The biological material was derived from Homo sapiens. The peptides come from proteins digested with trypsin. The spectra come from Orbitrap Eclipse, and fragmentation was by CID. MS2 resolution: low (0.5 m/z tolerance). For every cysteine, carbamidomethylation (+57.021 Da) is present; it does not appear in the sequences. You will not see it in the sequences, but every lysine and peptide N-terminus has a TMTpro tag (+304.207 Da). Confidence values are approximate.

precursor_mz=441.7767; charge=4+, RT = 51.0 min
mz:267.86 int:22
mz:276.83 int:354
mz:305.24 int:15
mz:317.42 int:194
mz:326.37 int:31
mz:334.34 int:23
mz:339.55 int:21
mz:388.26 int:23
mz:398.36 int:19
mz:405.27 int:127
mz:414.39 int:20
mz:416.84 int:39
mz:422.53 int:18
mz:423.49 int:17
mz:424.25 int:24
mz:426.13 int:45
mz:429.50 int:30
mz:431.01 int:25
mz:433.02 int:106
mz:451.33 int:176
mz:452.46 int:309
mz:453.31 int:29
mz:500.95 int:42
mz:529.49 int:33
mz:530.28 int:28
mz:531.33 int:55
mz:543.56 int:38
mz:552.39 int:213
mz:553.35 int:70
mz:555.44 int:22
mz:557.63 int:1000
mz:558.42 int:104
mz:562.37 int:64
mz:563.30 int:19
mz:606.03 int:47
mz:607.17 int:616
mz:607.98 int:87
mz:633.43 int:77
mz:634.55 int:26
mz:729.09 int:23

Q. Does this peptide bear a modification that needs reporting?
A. No.

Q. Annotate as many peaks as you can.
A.
451.33,y(1)
552.39,y(2)
276.83,y(2) 2+
531.33,y(7) 2+
452.46,b(5) 2+
500.95,b(6) 2+
557.63,b(7) 2+
607.17,b(8) 2+
633.43,y(3)-H2O
553.35,y(2) iso1
634.55,y(3)-H2O iso1

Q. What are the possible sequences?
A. RLEEAPLVTK - 99%

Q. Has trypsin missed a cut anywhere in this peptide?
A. 1: after R1.

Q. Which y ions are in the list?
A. y1, y2 and y7.